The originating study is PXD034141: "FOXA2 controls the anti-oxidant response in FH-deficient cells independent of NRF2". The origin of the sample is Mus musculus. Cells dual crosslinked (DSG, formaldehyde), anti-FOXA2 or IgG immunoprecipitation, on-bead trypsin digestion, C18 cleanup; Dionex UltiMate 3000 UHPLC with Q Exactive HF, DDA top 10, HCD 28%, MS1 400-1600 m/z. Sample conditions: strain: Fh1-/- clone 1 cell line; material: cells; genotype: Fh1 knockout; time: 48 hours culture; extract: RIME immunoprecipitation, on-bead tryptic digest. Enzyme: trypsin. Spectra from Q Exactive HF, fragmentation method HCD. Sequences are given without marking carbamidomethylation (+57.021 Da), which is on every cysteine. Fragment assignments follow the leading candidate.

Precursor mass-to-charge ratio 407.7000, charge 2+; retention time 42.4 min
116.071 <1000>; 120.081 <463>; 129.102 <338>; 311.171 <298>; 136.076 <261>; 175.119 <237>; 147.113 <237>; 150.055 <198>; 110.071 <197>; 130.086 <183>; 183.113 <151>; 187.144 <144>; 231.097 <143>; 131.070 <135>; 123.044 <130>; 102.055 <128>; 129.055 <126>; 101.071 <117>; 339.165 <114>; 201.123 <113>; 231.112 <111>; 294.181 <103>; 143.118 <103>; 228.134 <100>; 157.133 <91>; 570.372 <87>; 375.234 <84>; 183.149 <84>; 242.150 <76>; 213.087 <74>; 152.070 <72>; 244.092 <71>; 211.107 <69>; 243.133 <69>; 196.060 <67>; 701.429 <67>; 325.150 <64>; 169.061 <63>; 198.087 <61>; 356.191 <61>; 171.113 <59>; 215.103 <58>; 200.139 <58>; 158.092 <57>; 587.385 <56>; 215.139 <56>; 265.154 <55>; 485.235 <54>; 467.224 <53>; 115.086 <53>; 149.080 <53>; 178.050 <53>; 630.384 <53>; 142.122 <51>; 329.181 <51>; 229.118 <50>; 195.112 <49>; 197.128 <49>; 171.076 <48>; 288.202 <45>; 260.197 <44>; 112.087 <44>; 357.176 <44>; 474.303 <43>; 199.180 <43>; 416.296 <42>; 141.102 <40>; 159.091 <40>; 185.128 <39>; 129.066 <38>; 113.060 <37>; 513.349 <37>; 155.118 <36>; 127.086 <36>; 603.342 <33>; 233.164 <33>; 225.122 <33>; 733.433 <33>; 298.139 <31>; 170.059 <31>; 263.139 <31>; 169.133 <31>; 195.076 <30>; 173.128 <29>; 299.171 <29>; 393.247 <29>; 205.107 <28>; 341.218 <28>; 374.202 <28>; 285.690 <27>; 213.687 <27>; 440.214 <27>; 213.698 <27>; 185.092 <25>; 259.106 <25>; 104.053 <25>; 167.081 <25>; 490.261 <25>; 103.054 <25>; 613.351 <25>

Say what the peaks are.
116.071 is y1; 231.097 is y2; 244.092 is b3; 357.176 is b4; 485.235 is b5; 213.087 is y2-H2O; 440.214 is y4-H2O; 169.061 is b2-H2O; 339.165 is b4-H2O; 467.224 is b5-H2O; 102.055 is a1; 329.181 is a4; 228.134 is internal GGL; 299.171 is internal GLQ; 341.218 is internal LQV; 356.191 is internal GGLQ; 101.071 is imm. Q

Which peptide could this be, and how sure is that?
* EGGLQVDP | 98%